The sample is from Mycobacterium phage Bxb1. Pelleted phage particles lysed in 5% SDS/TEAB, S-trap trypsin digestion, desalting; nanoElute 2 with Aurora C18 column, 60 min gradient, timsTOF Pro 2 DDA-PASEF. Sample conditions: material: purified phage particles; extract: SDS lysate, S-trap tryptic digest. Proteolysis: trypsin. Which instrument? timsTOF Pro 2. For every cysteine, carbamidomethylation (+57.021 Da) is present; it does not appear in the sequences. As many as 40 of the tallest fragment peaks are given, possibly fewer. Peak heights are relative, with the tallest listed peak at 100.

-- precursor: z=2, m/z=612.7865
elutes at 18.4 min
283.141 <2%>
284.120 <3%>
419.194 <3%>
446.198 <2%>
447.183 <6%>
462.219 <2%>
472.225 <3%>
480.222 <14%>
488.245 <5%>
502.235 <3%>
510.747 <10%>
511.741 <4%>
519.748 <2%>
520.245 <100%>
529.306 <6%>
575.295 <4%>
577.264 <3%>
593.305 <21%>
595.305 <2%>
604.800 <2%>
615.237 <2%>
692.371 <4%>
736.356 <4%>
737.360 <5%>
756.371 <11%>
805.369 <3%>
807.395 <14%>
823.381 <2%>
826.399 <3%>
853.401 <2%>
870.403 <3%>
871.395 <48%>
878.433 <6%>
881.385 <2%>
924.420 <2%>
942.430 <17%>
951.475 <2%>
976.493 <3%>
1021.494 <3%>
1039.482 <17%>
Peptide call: ANPAN(+0.98)YLGTM(+15.99)R (confidence 98%)
Mass error: -1.7 ppm; Bond coverage: 7 of 10; Neutral mass: 1223.558 Da; Order not shown by the fragments: G8-R11
Ion assignments:
y4 480.222
y5 593.305
y6 756.371
y7 871.395
y8 942.430
y9 1039.482
y9++ 520.245
y10++ 577.264
b3 283.141
y5-CH4SO 529.306
y5-H2O 575.295
y6-CH4SO 692.371
y7-CH4SO 807.395
y8-CH4SO 878.433
y8-H2O 924.420
y9-CH4SO++ 488.245
b6-NH3 615.237
PAN(+0.98) internal 284.120
LGTM(+15.99) internal 419.194
PAN(+0.98)Y internal 447.183